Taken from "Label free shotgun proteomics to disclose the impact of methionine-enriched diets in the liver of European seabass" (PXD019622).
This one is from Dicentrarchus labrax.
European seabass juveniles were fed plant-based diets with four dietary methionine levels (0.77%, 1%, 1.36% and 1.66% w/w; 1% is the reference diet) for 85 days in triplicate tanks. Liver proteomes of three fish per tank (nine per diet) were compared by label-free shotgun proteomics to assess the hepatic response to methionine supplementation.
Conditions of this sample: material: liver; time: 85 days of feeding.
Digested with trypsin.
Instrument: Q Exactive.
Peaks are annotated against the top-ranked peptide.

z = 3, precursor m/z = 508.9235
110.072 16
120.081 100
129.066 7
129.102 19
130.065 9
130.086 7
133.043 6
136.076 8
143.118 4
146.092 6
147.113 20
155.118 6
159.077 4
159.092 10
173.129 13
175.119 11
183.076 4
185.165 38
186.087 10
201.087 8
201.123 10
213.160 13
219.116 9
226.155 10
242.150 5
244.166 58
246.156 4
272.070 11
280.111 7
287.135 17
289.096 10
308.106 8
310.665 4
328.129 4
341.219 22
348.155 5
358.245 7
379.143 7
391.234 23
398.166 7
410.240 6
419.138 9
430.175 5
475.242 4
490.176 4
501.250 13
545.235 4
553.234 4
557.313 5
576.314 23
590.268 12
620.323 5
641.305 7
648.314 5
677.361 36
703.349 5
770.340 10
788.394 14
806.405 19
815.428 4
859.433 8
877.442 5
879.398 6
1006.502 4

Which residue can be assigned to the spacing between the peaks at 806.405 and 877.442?
It works out to 71.037, which fits alanine (A) (residue mass 71.037).

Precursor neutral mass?
1523.749 Da. Working: subtract the proton mass 1.00728 from the m/z, then multiply by 3.

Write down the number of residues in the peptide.
13 residues.

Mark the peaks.
147.113: y1
244.166: y2
391.234: y3
576.314: y5
677.361: y6
806.405: y7
877.442: y8
213.160: b2
341.219: b3
501.250: b4
648.314: b5
129.102: y1-H2O
130.086: y1-NH3
226.155: y2-H2O
788.394: y7-H2O
859.433: y8-H2O
1006.502: y9-H2O
185.165: a2
620.323: a5
159.077: internal-TG
183.076: internal-AE-H2O
186.087: internal-GQ
201.087: internal-AE
242.150: internal-IQ
280.111: internal-C[Carbamidomethyl]F-CO
287.135: internal-TGQ
289.096: internal-QC[Carbamidomethyl]
308.106: internal-C[Carbamidomethyl]F
348.155: internal-FAE
379.143: internal-C[Carbamidomethyl]FA
120.081: F immonium
133.043: C(cam) immonium

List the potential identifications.
- VIQC[Carbamidomethyl]FAETGQFPK: 99%

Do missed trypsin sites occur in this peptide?
No site was missed.

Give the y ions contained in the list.
y1, y2, y3, y5, y6, y7 and y8.